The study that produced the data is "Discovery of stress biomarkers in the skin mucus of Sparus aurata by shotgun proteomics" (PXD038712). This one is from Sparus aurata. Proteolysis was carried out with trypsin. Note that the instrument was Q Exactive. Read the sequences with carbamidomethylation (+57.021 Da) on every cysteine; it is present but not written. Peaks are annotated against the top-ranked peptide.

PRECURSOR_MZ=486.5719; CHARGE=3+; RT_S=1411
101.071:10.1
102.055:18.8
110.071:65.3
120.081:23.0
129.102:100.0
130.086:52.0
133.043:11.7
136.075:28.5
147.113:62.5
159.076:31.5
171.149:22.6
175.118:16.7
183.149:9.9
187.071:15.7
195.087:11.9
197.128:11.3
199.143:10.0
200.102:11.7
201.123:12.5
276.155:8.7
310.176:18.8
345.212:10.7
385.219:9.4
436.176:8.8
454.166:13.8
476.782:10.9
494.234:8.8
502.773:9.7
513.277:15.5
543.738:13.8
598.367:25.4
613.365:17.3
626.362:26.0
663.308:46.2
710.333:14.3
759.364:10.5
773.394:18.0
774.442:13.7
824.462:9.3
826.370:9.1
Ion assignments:
147.11 y1 +K
502.77 y8^2
195.09 b2 +HG
454.17 b5 +GSD
436.18 b8^2 +TRC
129.10 y1-H2O
130.09 y1-NH3
110.07 imm(H)
133.04 imm(C(cam))
Proposed sequence: HGGSDTRCPLMVK
How sure: good, 90%
Mods: only the fixed ones
Explained intensity: 40%